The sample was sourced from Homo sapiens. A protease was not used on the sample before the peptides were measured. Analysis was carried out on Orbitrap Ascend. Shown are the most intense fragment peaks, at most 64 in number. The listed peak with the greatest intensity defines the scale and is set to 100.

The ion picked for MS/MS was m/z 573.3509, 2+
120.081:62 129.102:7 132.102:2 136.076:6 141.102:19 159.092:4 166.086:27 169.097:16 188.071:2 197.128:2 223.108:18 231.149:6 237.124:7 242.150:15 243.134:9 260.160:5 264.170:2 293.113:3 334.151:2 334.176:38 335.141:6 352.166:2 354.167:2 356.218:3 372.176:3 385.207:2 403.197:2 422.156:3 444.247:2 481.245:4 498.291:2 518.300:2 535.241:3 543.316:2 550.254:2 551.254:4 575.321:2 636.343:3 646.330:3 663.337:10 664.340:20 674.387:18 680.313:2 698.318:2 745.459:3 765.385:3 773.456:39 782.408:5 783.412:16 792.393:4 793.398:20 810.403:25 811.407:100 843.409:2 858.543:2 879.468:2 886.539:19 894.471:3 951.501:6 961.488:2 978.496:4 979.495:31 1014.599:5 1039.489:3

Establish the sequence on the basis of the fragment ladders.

Since the precursor at m/z 573.3509 has charge 2+, its neutral mass is 1144.687 Da.

b ladder as read from the N-terminus, with a proton (1.007) as the base:
b(n) 518.300: +517.293 = residues not identified by this step
b(n) 575.321: +57.021 = G
b(n) 674.387: +99.066 = V
b(n) 773.456: +99.069 = V
b(n) 886.539: +113.083 = L/I
b(n) 1014.599: +128.060 = Q
What is left from the last b ion to MH+ less water: 113.08 = L/I

Putting the steps together: (517.293 Da)GVVLQL. This is not a full sequence. I and L are not distinguished.

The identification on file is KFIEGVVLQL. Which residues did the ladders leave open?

517.293 Da is KFIE, whose residues add up to 517.290.
The whole peptide comes to 1144.686 Da, against 1144.687 measured.

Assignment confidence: secure
Peak annotations: y1+ = 132.102, y2+ = 260.160, b4+ = 518.300, b5+ = 575.321, b6+ = 674.387, b7+ = 773.456, b8+ = 886.539, b9+ = 1014.599, y2-H2O+ = 242.150, y2-NH3+ = 243.134, y3-NH3+ = 356.218, a7+ = 745.459, a8+ = 858.543, internal-EGVV = 385.207, imm(F) = 120.081
Probable second peptide in the scan: KYEELFPAF, 2+, precursor 572.29. Ions: y1+ = 166.086, y2+ = 237.124, y3+ = 334.176, y4+ = 481.245, b4+ = 550.254, b5+ = 663.337, b6+ = 810.403, b8+ = 978.496